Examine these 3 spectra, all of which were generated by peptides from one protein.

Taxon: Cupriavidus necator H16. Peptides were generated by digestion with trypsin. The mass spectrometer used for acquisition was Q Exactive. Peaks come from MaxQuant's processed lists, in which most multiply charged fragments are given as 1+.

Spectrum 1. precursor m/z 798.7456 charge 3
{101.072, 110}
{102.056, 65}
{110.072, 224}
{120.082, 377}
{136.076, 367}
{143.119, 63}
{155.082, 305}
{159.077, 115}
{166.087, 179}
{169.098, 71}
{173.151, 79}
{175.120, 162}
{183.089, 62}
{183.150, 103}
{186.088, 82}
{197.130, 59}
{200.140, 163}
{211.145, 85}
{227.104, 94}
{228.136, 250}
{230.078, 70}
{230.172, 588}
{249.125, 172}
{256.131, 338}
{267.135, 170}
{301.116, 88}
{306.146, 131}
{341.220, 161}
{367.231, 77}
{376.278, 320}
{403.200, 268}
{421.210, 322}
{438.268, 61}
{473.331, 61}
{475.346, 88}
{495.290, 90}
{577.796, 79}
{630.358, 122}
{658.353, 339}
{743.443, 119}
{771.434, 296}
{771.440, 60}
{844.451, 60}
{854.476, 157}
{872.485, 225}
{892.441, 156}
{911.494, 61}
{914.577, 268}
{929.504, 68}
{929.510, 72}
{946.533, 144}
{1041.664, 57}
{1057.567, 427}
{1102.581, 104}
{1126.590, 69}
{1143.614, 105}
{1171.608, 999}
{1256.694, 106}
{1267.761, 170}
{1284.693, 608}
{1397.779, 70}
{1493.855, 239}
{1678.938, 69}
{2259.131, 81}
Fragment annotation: 166.087 y1; 267.135 y2; 421.210 y4; 367.231 b1; 438.268 b2; 495.290 b3; 658.353 b4; 771.434 b5; 872.485 b6; 929.504 b7; 1057.567 b8; 1171.608 b9; 1284.693 b10; 1397.779 b11; 249.125 y2-H2O; 306.146 y3-H2O; 403.200 y4-H2O; 854.476 b6-H2O; 911.494 b7-H2O; 577.796 b9-NH3++; 630.358 a4; 743.443 a5; 1143.614 a9; 1256.694 a10; 155.082 internal PG; 159.077 internal TG; 186.088 internal GQ; 200.140 internal NI-CO; 228.136 internal NI; 230.078 internal DGG; 256.131 internal PGT; 301.116 internal DGGA; 341.220 internal NIL; 101.072 Imm-Q; 110.072 Imm-H; 120.082 Imm-F; 136.076 Imm-Y; 230.172 intact tag
Candidate peptides:
#1 [+229.1629]-HAGYITGQNILLDGGAYPGTF	firm

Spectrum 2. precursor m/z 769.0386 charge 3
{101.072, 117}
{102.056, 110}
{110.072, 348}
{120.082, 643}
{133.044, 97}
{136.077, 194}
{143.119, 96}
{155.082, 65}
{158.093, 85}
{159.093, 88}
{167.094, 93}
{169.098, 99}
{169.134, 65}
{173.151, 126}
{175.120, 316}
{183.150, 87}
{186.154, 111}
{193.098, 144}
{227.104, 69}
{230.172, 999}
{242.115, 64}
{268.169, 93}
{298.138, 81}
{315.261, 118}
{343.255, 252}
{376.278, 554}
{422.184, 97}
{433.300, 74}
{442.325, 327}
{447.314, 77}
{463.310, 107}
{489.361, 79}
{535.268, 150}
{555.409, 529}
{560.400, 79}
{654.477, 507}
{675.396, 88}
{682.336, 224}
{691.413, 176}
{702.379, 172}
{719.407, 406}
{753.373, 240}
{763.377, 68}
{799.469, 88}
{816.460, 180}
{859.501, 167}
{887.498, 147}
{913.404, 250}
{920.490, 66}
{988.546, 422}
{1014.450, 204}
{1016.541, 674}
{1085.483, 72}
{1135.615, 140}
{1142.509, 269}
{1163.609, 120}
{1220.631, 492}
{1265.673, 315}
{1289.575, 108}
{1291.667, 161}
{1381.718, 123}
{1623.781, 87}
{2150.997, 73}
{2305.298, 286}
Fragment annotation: 175.120 y1; 422.184 y3; 535.268 y4; 682.336 y5; 753.373 y6; 913.404 y7; 1014.450 y8; 1085.483 y9; 1142.509 y10; 1289.575 y11; 719.407 b4; 816.460 b5; 887.498 b6; 1016.541 b7; 1163.609 b8; 1220.631 b9; 1291.667 b10; 1623.781 b13; 158.093 y1-NH3; 702.379 b4-NH3; 691.413 a4; 859.501 a6; 988.546 a7; 1135.615 a8; 298.138 internal EPA; 102.056 Imm-E; 120.082 Imm-F; 133.044 Imm-C(cam); 230.172 intact tag
Candidate peptides:
#1 [+229.1629]-RFGEPAEFGATC[+57.0215]AFLC[+57.0215]SR	firm

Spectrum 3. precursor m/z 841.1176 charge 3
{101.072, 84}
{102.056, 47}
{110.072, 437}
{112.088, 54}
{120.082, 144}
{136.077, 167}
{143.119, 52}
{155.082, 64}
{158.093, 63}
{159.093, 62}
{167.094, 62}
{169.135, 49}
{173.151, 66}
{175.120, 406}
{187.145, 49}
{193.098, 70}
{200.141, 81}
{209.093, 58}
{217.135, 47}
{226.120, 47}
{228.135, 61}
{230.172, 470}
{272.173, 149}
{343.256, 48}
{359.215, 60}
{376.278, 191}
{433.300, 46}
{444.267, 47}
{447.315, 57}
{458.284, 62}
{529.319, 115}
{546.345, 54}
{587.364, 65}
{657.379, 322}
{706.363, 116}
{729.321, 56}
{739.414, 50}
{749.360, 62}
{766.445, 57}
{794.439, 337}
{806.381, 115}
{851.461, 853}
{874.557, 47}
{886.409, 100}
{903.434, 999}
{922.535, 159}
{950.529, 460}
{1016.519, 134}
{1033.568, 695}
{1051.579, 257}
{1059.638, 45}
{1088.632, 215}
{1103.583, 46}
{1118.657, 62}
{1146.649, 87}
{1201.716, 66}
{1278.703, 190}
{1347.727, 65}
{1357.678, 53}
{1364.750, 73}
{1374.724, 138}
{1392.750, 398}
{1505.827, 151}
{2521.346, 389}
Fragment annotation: 175.120 y1; 749.360 y6; 806.381 y7; 903.434 y8; 1016.519 y9; 359.215 b1; 458.284 b2; 529.319 b3; 657.379 b4; 794.439 b5; 851.461 b6; 950.529 b7; 1051.579 b8; 1278.703 b10; 1392.750 b11; 1505.827 b12; 158.093 y1-NH3; 886.409 y8-NH3; 1033.568 b8-H2O; 1146.649 b9-H2O; 766.445 a5; 922.535 a7; 1364.750 a11; 2521.346 p; 155.082 internal PG; 200.141 internal IN-CO; 228.135 internal IN; 101.072 Imm-Q; 102.056 Imm-E; 110.072 Imm-H; 112.088 Imm-R-NH3; 120.082 Imm-F; 230.172 intact tag
Candidate peptides:
#1 [+229.1629]-EVAQHGVTINNLLPGPFNTDR	firm

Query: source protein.
Dehydrogenase with different specificities (Related to short-chain alcohol dehydrogenases) (H16_A0931, Q0KD44).

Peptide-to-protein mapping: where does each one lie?
EVAQHGVTINNLLPGPFNTDR (173-193), RFGEPAEFGATCAFLCSR (224-241), HAGYITGQNILLDGGAYPGTF (242-262).

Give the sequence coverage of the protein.
The peptides cover 60 of the 262 residues, i.e. 23%.